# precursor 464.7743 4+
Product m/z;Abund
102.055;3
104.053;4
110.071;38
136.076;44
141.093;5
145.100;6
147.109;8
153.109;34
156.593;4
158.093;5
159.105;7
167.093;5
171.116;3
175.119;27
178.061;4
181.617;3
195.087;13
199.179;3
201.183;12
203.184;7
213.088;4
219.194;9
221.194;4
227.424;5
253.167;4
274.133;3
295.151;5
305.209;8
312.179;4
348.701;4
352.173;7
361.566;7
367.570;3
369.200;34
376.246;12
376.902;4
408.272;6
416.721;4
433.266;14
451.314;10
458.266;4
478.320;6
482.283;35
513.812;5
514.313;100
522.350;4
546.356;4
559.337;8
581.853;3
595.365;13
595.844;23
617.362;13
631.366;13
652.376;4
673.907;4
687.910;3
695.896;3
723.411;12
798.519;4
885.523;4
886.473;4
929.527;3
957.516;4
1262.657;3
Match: [+304.2054]-AGLLRPDYALLGHR [near certain]
Chemical formula: C77[13C]7H138N25[15N]O21
Error: -2.9 ppm
Intensity explained: 63%
Backbone bonds with an ion: 11 of 13
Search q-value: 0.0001
Measured neutral mass: 1855.068 Da
Fragment ions: immonium H 110.071; immonium Y 136.076; y2(2+) 156.593; y1-NH3 158.093; internal GH-CO 167.093; y1 175.119; internal GH 195.087; internal PD 213.088; y2-NH3 295.151; y2 312.179; y3-NH3 352.173; y3 369.200; b1 376.246; b5(2+) 408.272; b2 433.266; y4 482.283; b7(2+) 514.313; b3 546.356; y5 595.365; b8(2+) 595.844; b9(2+) 631.366; b10(2+) 687.910; b5-NH3 798.519

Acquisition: Sample source (organism): Capra hircus. Protease for the digest: trypsin. Spectrometer: Q Exactive HF.